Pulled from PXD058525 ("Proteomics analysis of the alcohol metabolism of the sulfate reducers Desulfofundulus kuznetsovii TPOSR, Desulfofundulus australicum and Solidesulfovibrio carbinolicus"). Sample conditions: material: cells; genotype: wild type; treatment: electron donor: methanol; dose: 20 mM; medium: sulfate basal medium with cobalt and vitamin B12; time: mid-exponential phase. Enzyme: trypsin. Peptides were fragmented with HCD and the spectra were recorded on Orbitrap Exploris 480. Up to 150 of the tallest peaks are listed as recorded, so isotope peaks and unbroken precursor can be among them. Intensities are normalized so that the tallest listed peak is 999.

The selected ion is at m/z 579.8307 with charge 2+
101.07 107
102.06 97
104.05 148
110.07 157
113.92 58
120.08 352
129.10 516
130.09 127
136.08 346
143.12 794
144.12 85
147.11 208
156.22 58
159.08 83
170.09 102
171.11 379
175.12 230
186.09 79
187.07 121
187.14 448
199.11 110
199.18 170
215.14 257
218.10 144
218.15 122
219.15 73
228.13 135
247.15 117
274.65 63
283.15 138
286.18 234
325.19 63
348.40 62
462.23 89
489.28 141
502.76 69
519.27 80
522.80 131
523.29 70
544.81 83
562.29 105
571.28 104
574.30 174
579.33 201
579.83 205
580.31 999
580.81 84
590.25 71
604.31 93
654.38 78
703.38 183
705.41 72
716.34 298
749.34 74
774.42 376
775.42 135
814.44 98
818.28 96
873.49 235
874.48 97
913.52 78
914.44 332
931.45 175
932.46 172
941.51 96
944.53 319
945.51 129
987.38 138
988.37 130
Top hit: TLAVAVDSGLGR - 99%
Chemical formula: C49H87N15O17; Theoretical neutral mass: 1157.6404 Da; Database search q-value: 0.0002; Measured neutral mass: 1157.647 Da; Order taken from the database: T1-L2, S8-G9, L10-G11
Peak annotations: a2 (187.14), y8 (774.42), b2 (215.14), y9 (873.49), b3 (286.18), y1 (175.12), prec^2+ (579.83), y7 (703.38), y5 (489.28), int. GLG (228.13), y8 M+1 (775.42), b9 (814.44), y6 (604.31)